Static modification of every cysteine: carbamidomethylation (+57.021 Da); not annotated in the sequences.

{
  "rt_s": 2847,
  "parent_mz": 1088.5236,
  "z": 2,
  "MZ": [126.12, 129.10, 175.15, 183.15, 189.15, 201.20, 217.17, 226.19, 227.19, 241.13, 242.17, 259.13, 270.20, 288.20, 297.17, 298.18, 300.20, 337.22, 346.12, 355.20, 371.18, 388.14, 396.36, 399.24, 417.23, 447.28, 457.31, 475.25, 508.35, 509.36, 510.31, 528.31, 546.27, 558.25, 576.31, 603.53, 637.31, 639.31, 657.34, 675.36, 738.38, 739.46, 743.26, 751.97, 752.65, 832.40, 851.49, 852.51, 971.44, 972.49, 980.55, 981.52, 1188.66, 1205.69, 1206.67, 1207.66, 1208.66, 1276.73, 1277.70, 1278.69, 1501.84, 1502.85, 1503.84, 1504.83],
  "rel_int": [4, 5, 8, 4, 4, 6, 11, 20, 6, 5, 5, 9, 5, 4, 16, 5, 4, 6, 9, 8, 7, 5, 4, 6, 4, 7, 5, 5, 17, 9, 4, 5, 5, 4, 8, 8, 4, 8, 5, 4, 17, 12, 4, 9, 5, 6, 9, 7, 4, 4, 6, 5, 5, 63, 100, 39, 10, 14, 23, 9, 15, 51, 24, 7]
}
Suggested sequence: VTSEEEPQAPQEITEGYIR
Chance of being right: 0.99
PTMs: none
Chemical formula: C93H146N24O36
Monoisotopic mass: 2175.0332 Da
Mass error: -0.2 ppm
Stretches of unproven order: V1-T2, S3-E4, P7-Q8, P10-Q11, G16-I18
Annotated peaks: 175.15 y1, 183.15 b2-H2O, 201.20 b2, 399.24 b4-H2O, 417.23 b4, 508.35 y4, 528.31 b5-H2O, 546.27 b5, 603.53 y10(2+), 637.31 y5, 639.31 y11(2+), 657.34 b6-H2O, 675.36 b6, 738.38 y6, 851.49 y7, 971.44 b9, 980.55 y8, 1188.66 y10-NH3, 1205.69 y10, 1276.73 y11, 1501.84 y13

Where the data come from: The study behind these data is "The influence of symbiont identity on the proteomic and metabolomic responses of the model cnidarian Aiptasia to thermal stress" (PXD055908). Species: Exaiptasia diaphana. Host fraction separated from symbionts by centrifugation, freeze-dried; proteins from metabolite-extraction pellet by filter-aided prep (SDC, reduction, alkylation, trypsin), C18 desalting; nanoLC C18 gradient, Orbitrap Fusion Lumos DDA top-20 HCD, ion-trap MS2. Digestion was done with trypsin. Fragmentation: HCD; instrument: Orbitrap Fusion Lumos. Fragment masses are of low resolution, good to about 0.5 m/z.